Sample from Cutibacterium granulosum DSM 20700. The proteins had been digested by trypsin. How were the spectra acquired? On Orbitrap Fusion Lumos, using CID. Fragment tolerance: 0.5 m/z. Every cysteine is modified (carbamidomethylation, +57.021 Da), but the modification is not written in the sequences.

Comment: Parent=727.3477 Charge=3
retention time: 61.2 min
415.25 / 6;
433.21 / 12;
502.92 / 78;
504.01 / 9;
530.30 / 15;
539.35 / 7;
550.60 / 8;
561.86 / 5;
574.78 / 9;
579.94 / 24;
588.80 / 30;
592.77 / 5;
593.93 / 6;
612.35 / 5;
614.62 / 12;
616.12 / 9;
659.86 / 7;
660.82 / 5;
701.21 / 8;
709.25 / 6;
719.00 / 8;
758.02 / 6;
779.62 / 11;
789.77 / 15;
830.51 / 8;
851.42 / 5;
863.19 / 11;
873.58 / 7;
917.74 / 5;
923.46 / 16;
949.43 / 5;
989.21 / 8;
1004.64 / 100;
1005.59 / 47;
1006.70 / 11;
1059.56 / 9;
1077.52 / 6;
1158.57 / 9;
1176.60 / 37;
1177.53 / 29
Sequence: VDEGYHSGMTVPGAFDSLIGK, 0.90
Mass error: -2.0 ppm | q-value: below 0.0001 | Protein: biotin carboxylase (H641_06855, U1F989) | Residues: 369-389 | Stretches of unproven order: V1-T10, P12-A14, F15-I19, G20-K21
Peaks accounted for: {"y(7)": 779.62, "y(10) +PGA": 1004.64, "y(10)++": 502.92, "b(10)": 1077.52, "b(10)++": 539.35, "b(11) +V": 1176.60, "b(11)++": 588.80, "b(19)++": 989.21, "b(10)-H2O": 1059.56, "b(10)-H2O++": 530.30, "b(11)-H2O": 1158.57, "b(11)-H2O++": 579.94, "b(18)-H2O++": 923.46, "b(6) or b(14)++": 701.21, "y(10) 13C": 1005.59, "b(11) 13C": 1177.53}